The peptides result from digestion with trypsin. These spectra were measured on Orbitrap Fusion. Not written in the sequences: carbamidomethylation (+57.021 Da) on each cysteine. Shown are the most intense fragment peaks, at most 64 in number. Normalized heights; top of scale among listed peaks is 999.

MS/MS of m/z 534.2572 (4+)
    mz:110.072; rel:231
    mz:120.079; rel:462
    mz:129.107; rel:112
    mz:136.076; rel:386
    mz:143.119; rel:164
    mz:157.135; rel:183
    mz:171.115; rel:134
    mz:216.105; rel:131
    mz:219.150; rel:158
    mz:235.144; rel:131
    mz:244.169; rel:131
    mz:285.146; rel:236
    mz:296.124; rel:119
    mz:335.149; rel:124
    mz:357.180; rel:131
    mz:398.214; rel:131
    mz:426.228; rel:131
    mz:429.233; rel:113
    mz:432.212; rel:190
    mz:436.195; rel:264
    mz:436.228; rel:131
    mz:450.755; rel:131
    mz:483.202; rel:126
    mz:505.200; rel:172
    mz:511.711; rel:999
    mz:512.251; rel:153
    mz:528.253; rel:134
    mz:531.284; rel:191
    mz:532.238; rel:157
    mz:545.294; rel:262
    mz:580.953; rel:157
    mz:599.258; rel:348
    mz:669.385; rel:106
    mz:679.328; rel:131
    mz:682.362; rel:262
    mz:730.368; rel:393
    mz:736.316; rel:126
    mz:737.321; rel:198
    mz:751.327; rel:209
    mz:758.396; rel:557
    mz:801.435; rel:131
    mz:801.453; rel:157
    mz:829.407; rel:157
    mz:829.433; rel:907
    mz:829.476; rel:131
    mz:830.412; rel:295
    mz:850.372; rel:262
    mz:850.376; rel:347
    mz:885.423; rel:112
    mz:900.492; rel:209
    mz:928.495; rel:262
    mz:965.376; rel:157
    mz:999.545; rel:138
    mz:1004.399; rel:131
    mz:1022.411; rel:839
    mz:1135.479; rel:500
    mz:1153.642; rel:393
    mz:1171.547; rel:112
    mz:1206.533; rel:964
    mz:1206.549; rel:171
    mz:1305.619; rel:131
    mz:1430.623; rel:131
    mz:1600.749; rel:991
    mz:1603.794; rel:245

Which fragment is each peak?
mz,ion
335.149,y2 +CR
436.195,y3 +T
599.258,y4 +Y
736.316,y5 +H
850.372,y7 +GG
965.376,y8 +D
483.202,y8(2+)
1022.411,y9 +G
511.711,y9(2+)
1135.479,y10 +L
1206.533,y11 +A
1305.619,y12 +V
1603.794,y15 +LNA
580.953,y16(3+) +H
758.396,b6
829.433,b7 +A
928.495,b8 +V
999.545,b9 +A
1004.399,y9-H2O
737.321,y14-NH3(2+)
219.150,a2
801.435,a7
357.180,int(ALGD)
436.228,int(HLNA)
110.072,imm H
120.079,imm F
136.076,imm Y

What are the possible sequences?
VFFHLNAVALGDGGHYTCR (prob. 0.99)

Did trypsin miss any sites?
Zero missed sites.

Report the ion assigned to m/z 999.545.
Assignment for m/z 999.545: b9, i.e. the first 9 residues (VFFHLNAVA), charge 1+.

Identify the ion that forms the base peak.
m/z 511.711 is y9(2+): the last 9 residues (GDGGHYTCR), charge 2+.

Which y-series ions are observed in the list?
y2, y3, y4, y5, y7, y8, y9, y10, y11, y12, y15 and y16.